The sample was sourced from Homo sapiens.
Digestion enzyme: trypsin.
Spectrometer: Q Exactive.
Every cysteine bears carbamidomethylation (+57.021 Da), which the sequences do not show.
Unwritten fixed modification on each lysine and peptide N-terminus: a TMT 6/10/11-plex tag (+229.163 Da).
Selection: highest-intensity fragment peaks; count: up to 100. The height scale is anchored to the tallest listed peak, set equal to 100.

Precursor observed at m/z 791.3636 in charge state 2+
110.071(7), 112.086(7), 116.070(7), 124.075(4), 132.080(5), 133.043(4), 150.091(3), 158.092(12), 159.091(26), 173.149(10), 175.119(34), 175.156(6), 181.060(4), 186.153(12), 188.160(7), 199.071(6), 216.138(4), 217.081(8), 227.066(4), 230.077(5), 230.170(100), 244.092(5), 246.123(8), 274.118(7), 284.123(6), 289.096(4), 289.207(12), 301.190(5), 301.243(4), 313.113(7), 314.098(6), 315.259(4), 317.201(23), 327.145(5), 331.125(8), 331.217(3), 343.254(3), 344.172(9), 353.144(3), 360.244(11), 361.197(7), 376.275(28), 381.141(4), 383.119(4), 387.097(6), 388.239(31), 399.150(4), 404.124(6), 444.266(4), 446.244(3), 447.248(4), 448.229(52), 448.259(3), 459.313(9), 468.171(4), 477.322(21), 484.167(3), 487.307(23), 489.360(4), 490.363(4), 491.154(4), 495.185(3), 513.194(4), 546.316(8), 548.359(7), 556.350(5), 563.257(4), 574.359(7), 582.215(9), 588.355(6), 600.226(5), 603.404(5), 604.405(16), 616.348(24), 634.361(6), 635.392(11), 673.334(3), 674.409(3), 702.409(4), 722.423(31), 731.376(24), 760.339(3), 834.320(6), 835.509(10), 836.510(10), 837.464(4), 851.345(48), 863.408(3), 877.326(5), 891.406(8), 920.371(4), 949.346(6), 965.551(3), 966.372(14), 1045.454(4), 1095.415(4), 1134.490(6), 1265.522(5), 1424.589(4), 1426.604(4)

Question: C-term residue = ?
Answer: Arginine, written R.

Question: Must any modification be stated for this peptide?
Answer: Yep: deamidation on N5.

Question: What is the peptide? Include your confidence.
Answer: {"SAVEN[Deamidated]CQDSWR": 0.99}

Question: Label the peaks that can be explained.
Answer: 112.086: Imm-R-17 | 133.043: Imm-C(cam) | 158.092: y1-17 | 159.091: Imm-W | 175.119: y1 | 230.170: tag ion | 244.092: int(QD) | 246.123: int(SW-28) | 274.118: int(SW) | 289.096: int(CQ) | 289.207: a1 | 313.113: int(QDS-18) | 317.201: b1 | 331.125: int(QDS) | 344.172: y2-17 | 360.244: a2 | 361.197: y2 | 388.239: b2 | 404.124: int(N[Deamidated]CQ) | 448.229: y3 | 459.313: a3 | 487.307: b3 | 491.154: int(CQDS) | 563.257: y4 | 588.355: a4 | 616.348: b4 | 731.376: b5 | 834.320: y6-17 | 851.345: y6 | 863.408: a6 | 891.406: b6 | 949.346: y7-17 | 966.372: y7 | 1095.415: y8 | 1134.490: b8 | 1265.522: y10

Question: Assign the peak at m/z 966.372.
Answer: For m/z 966.372, the assignment is y7: the last 7 residues (NCQDSWR), charge 1+.

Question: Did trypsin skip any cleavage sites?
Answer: Count: 0.

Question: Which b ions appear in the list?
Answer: b1, b2, b3, b4, b5, b6 and b8.

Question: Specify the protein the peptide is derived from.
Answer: 6-phosphogluconate dehydrogenase, decarboxylating (PGD, P52209), residues 397 to 407.